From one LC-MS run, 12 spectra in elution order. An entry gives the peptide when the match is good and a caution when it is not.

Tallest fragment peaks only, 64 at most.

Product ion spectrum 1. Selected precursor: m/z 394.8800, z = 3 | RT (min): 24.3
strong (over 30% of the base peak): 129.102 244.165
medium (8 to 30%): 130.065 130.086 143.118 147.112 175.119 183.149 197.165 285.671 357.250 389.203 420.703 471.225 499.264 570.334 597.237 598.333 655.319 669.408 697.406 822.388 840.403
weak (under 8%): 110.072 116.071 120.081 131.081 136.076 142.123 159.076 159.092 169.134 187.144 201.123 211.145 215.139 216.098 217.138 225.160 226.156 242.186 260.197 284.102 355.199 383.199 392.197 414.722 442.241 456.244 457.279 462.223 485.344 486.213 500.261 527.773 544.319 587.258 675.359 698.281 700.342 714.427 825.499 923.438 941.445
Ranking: {"KLTGGANWQ(-17.03)PK": "toss-up", "KLTGGAN(-17.03)WQPK": "long shot"}
The site of the modification is ambiguous.
Identified fragments (best match):
147.112 y1
244.165 y2
355.199 y3
655.319 y5
392.197 y7 2+
840.403 y8
420.703 y8 2+
941.445 y9
471.225 y9 2+
527.773 y10 2+
242.186 b2
457.279 b5
414.722 b8 2+
129.102 y1-H2O
130.086 y1-NH3
226.156 y2-H2O
923.438 y9-H2O
462.223 y9-H2O 2+
225.160 b2-NH3
389.203 precursor-NH3 3+
216.098 int. TGG
159.092 immonium W

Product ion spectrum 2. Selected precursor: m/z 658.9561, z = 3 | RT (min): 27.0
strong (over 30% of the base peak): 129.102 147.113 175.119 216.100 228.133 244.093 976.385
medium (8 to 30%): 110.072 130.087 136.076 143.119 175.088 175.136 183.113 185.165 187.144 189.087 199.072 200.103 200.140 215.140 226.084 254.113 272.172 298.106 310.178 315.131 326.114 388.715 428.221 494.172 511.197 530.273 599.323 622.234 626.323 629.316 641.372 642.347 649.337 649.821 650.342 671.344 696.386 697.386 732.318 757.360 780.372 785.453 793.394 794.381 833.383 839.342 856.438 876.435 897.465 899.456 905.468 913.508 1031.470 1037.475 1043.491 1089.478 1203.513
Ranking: {"NEAIQAAHDSVAQEGQC(+47.98)R": "toss-up"}
Identified fragments:
175.119 y1
326.114 y2
511.197 y4
839.342 y7
244.093 b2
315.131 b3
428.221 b4
1037.475 b10
494.172 y4-NH3
622.234 y5-H2O
226.084 b2-H2O
298.106 b3-NH3
216.100 a2
110.072 immonium H

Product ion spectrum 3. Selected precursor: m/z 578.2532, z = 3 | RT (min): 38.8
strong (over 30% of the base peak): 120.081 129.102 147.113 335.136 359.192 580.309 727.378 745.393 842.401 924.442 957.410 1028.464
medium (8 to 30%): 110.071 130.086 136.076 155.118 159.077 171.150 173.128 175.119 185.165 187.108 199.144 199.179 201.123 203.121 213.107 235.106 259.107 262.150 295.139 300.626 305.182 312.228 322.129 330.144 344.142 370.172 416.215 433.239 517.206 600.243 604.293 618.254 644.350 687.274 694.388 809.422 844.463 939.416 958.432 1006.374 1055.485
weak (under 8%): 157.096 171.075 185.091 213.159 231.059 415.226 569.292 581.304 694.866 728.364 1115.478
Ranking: {"PSQGM(+15.99)TSADDFFQGTK": "near certain"}
Identified fragments:
147.113 y1
305.182 y3
433.239 y4
580.309 y5
727.378 y6
842.401 y7
1028.464 y9
185.091 b2
370.172 b4
517.206 b5
618.254 b6
1006.374 b10
129.102 y1-H2O
130.086 y1-NH3
415.226 y4-H2O
416.215 y4-NH3
939.416 y8-H2O
295.139 b3-H2O
600.243 b6-H2O
687.274 b7-H2O
157.096 a2
120.081 immonium F

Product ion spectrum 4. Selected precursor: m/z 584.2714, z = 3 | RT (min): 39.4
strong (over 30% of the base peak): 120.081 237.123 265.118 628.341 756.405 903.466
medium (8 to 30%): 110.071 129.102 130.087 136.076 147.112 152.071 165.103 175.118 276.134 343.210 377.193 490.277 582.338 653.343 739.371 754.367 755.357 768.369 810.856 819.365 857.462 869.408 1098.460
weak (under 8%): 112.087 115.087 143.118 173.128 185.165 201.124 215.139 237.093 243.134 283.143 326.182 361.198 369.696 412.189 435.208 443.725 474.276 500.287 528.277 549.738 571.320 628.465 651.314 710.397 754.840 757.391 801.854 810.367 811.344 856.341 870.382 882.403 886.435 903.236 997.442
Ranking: {"IEREPEDNDYLW(+15.99)R": "likely"}
Identified fragments:
175.118 y1
377.193 y2
490.277 y3
653.343 y4
768.369 y5
882.403 y6
997.442 y7
754.840 y11 2+
819.365 y12 2+
243.134 b2
528.277 b4
754.367 b6
869.408 b7
435.208 b7 2+
1098.460 b9
549.738 b9 2+
810.367 y12-H2O 2+
810.856 y12-NH3 2+
215.139 a2
112.087 immonium R-NH3
136.076 immonium Y

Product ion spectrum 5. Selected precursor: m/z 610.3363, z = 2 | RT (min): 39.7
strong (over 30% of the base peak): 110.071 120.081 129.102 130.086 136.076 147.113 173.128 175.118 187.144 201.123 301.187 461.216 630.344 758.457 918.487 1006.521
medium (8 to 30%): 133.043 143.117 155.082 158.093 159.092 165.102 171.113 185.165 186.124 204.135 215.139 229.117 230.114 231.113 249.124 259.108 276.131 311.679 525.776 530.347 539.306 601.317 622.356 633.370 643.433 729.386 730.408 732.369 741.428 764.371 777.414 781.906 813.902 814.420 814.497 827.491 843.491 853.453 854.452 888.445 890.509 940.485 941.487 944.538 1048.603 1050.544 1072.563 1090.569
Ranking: {"RLIFIDC(+57.02)PGK selected as M+1": "near certain"}
Identified fragments:
147.113 y1
204.135 y2
301.187 y3
461.216 y4
530.347 b4
643.433 b5
758.457 b6
918.487 b7
1072.563 b9
129.102 y1-H2O
130.086 y1-NH3
186.124 y2-H2O
741.428 b6-NH3
120.081 immonium F
133.043 immonium C(cam)

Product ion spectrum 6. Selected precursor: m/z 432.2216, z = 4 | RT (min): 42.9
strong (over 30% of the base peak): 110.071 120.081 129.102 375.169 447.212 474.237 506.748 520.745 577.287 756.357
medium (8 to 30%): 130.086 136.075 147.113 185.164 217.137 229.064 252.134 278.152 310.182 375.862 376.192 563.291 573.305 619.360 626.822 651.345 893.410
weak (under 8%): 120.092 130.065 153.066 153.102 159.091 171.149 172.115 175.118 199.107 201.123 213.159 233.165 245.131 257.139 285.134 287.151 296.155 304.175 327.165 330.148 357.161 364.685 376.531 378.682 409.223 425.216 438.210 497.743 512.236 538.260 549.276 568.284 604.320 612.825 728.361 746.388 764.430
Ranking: {"FREWHHFLVVN(-17.03)MK": "likely"}
Identified fragments:
147.113 y1
278.152 y2
375.169 y3
474.237 y4
573.305 y5
304.175 b2
756.357 b5
378.682 b5 2+
893.410 b6
447.212 b6 2+
520.745 b7 2+
577.287 b8 2+
626.822 b9 2+
129.102 y1-H2O
130.086 y1-NH3
357.161 y3-H2O
287.151 b2-NH3
438.210 b6-H2O 2+
512.236 b7-NH3 2+
568.284 b8-H2O 2+
728.361 a5
185.164 int. LV-CO
213.159 int. LV
229.064 int. N(-17.03)M
257.139 int. HF-CO
285.134 int. HF
110.071 immonium H
120.081 immonium F
159.091 immonium W

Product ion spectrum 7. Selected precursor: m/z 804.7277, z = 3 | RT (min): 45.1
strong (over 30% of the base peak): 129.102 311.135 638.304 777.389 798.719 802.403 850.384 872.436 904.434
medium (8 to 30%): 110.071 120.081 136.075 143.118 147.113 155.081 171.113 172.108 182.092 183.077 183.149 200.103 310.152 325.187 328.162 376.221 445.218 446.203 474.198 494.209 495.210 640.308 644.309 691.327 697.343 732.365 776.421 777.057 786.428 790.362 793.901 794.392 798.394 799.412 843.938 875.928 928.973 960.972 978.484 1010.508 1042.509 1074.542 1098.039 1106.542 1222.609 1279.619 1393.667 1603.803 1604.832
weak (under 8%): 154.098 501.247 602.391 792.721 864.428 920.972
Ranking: {"QAQYLGM(+15.99)PINGPFKPDHYRY selected as M+1": "near certain"}
Identified fragments:
501.247 y3
638.304 y4
850.384 y6
978.484 y7
1222.609 y9
1279.619 y10
640.308 y10 2+
1393.667 y11
697.343 y11 2+
1603.803 y13
802.403 y13 2+
875.928 y14 2+
904.434 y15 2+
960.972 y16 2+
1042.509 y17 2+
1106.542 y18 2+
200.103 b2
328.162 b3
793.901 y13-NH3 2+
872.436 y15-CH4SO 2+
928.973 y16-CH4SO 2+
1010.508 y17-CH4SO 2+
1074.542 y18-CH4SO 2+
1098.039 y18-NH3 2+
182.092 b2-H2O
183.077 b2-NH3
310.152 b3-H2O
311.135 b3-NH3
474.198 b4-NH3
644.309 b6-NH3
790.362 b7-H2O
172.108 a2
798.394 precursor-H2O 3+
798.719 precursor-NH3 3+
143.118 int. LG-CO
155.081 int. GP
171.113 int. LG
325.187 int. PIN
110.071 immonium H
120.081 immonium F
136.075 immonium Y

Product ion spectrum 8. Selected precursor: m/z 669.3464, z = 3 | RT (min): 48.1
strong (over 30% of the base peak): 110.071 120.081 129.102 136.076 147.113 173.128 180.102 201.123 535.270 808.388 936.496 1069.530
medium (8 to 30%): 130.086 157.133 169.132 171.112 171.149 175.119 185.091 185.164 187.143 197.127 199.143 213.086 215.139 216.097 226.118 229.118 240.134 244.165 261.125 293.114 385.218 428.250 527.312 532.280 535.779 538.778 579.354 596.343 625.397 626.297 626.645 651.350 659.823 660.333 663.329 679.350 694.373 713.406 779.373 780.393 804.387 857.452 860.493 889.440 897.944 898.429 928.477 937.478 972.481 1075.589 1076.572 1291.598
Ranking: {"RLDFFEKPDYDYLRK selected as M+1": "near certain"}
Identified fragments:
147.113 y1
579.354 y4
857.452 y6
972.481 y7
1069.530 y8
535.270 y8 2+
385.218 b3
532.280 b4
679.350 b5
808.388 b6
936.496 b7
129.102 y1-H2O
130.086 y1-NH3
663.329 precursor-NH3 3+
120.081 immonium F
136.076 immonium Y

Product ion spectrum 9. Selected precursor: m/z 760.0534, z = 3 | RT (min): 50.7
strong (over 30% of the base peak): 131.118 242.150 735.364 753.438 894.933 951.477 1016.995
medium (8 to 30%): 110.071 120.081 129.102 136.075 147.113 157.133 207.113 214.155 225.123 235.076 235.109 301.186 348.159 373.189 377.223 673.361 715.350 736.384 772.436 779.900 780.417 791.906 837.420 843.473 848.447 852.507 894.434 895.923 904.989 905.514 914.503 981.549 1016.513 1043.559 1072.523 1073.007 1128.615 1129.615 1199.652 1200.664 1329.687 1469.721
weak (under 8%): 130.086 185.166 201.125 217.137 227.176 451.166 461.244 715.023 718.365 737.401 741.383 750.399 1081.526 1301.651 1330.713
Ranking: {"AYSM(+15.99)ILLPAEEEAAVGTRPDK selected as M+1": "near certain"}
Identified fragments:
147.113 y1
673.361 y6
772.436 y7
843.473 y8
914.503 y9
1469.721 y14
735.364 y14 2+
791.906 y15 2+
848.447 y16 2+
904.989 y17 2+
235.109 b2
129.102 y1-H2O
130.086 y1-NH3
451.166 b4-H2O
207.113 a2
242.150 int. AAV
348.159 int. SM(+15.99)I
461.244 int. SM(+15.99)IL
136.075 immonium Y

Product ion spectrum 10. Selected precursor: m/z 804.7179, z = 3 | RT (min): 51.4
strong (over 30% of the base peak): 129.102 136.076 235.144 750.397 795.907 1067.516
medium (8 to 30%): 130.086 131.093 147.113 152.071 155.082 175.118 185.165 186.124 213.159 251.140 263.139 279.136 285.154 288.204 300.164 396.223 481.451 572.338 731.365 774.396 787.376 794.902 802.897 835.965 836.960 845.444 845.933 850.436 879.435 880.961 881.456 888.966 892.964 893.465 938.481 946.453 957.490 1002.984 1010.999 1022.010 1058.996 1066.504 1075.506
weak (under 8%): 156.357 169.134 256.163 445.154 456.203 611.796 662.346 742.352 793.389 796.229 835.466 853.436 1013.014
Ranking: no confident match

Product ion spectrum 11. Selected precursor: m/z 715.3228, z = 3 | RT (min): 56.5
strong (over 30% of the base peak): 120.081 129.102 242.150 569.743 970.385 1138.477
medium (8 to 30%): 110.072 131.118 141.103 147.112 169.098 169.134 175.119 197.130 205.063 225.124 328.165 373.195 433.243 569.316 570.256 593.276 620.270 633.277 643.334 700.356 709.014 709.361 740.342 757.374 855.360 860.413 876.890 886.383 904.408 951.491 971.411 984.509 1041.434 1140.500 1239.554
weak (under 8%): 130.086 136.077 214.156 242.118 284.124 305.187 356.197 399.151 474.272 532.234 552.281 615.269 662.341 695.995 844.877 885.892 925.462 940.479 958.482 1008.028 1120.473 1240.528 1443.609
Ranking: {"LQMPVMGM(+15.99)TPADDFC(+57.02)QGTK selected as M+1": "very likely"}
Identified fragments:
147.112 y1
305.187 y3
433.243 y4
593.276 y5
740.342 y6
855.360 y7
970.385 y8
1041.434 y9
1138.477 y10
569.743 y10 2+
1239.554 y11
620.270 y11 2+
1443.609 y13
885.892 y16 2+
242.150 b2
373.195 b3
569.316 b5
700.356 b6
757.374 b7
904.408 b8
129.102 y1-H2O
130.086 y1-NH3
1120.473 y10-H2O
876.890 y16-H2O 2+
225.124 b2-NH3
552.281 b5-NH3
886.383 b8-H2O
214.156 a2
141.103 int. PA-CO
169.098 int. PA
169.134 int. PV-CO
197.130 int. PV
205.063 int. GM(+15.99)
284.124 int. PAD
399.151 int. PADD
633.277 int. PVMGM(+15.99)T
120.081 immonium F

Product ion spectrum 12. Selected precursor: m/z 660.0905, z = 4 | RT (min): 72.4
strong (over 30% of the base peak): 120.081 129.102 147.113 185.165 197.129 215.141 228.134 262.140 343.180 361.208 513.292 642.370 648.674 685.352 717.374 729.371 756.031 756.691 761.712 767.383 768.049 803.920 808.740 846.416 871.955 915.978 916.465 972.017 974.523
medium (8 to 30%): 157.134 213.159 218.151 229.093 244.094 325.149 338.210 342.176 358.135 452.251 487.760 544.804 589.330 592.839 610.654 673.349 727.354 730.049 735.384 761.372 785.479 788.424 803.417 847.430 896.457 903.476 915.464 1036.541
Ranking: {"(-18.01)-ELINNELSHFLEEIKEQEVVDK": "toss-up"}
Identified fragments:
147.113 y1
262.140 y2
361.208 y3
589.330 y5
717.374 y6
846.416 y7
974.523 y8
487.760 y8 2+
673.349 y11 2+
803.417 y13 2+
871.955 y14 2+
915.464 y15 2+
610.654 y15 3+
972.017 y16 2+
1036.541 y17 2+
729.371 y18 3+
767.383 y19 3+
338.210 b3
452.251 b4
896.457 b15 2+
129.102 y1-H2O
197.129 a2
342.176 int. INN
358.135 int. NNE
120.081 immonium F
803.920 y13 2+ 13C

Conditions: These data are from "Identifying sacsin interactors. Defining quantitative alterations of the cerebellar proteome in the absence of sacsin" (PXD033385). Species in the dataset: Homo sapiens and Mus musculus. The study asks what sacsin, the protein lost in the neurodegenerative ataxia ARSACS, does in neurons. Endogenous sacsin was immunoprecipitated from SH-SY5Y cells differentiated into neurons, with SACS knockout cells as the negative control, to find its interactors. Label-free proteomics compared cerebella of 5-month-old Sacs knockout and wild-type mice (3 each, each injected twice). Mouse cerebellum lysed in 8 M urea, in-solution trypsin digestion, label-free nLC-ESI-MS/MS on Orbitrap Exploris 480; sacsin immunoprecipitation eluates from differentiated SH-SY5Y cells analysed on Q Exactive HF. Sample conditions: strain: C57BL/6; material: cerebellum; genotype: Sacs knockout; extract: whole tissue lysate (8 M urea); method: Orbitrap Exploris 480. Protease used: trypsin. Fragmentation used: HCD.